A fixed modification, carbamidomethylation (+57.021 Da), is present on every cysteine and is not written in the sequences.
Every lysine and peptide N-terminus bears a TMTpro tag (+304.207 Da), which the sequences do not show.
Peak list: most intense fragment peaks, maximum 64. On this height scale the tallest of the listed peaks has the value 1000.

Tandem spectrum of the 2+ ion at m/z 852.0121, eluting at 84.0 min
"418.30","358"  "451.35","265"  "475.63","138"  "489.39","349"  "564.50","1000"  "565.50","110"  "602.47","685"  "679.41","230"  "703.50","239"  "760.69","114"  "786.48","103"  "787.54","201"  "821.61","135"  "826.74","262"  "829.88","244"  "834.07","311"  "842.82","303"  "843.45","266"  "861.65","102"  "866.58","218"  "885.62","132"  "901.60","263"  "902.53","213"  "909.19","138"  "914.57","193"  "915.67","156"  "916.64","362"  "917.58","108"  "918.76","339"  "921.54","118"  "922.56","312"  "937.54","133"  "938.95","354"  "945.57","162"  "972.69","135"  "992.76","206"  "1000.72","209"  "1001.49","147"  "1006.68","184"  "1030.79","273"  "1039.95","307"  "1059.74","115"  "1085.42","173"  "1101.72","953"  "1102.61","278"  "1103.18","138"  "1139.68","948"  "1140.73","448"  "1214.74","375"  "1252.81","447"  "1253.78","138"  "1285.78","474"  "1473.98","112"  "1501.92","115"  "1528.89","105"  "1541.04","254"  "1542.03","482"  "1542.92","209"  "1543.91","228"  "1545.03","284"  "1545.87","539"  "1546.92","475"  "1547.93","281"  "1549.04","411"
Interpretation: LAITGTYDLK
Match confidence: near certain
Monoisotopic mass: 1702.0162 Da
Error: -3.9 ppm
Neutral mass: 1702.010 Da
Residues whose order the peaks leave open: none
Explained peaks: 564.50 y2, 1101.72 y7, 1139.68 b8, 602.47 b3, 1285.78 y9, 1140.73 b8 iso1, 1252.81 b9, 1214.74 y8, 418.30 b1, 489.39 b2, 842.82 prec-18(2+), 1102.61 y7 iso1, 451.35 y1, 703.50 b4, 679.41 y3, 1000.72 y6, 1006.68 b7-18, 1253.78 b9 iso1, 760.69 b5, 565.50 y2 iso1, 861.65 b6

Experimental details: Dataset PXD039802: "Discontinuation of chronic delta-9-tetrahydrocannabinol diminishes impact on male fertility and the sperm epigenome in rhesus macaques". In terms of species, the sample is from Macaca mulatta. Sample conditions: run type: fraction series; material: seminal fluid; mixed conditions: pre-THC, moderate THC, heavy THC and post-discontinuation samples plus pooled reference. Cleaved with trypsin. What were the spectra measured on? Orbitrap Fusion. MS2 resolution: low (0.5 m/z tolerance).